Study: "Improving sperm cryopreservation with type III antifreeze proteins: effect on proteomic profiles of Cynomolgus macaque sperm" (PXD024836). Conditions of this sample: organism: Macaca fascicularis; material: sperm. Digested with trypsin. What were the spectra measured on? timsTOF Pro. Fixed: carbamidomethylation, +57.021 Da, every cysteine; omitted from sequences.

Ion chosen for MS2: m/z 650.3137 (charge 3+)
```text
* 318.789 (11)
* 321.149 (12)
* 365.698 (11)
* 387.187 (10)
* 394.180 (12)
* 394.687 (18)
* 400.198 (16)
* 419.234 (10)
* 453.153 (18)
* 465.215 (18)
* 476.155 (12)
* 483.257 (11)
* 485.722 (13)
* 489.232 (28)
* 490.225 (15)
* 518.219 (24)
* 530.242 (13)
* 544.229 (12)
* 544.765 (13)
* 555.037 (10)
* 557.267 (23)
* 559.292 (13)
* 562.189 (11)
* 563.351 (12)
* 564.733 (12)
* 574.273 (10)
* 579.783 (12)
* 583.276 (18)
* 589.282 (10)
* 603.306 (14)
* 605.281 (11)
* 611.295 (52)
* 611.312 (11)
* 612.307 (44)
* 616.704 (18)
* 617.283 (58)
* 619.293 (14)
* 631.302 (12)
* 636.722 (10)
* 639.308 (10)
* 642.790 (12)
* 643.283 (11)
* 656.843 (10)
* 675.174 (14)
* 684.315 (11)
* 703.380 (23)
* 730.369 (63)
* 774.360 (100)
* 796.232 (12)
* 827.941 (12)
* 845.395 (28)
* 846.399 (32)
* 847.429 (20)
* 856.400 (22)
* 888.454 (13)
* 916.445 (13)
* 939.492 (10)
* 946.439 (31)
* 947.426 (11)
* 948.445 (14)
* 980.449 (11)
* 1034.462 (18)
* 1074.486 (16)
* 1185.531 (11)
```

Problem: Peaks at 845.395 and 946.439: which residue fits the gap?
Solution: The match is threonine (T): gap 101.044, residue mass 101.048.

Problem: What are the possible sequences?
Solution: VPYEQLWSTAYEFSTK
Match confidence: almost certain
Not ruled out: nothing close

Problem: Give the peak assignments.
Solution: y8-NH3++ 465.215, b4 489.232, int. PYEQ 518.219, int. EQLW 557.267, y5 611.295, b5 617.283, int. PYEQL 631.302, b6 730.369, y6 774.360, y7 845.395, a7 888.454, b7 916.445, y8 946.439

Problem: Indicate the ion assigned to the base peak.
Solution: m/z 774.360: y6, the last 6 residues (YEFSTK), charge 1+.

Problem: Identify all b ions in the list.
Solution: b4, b5, b6 and b7.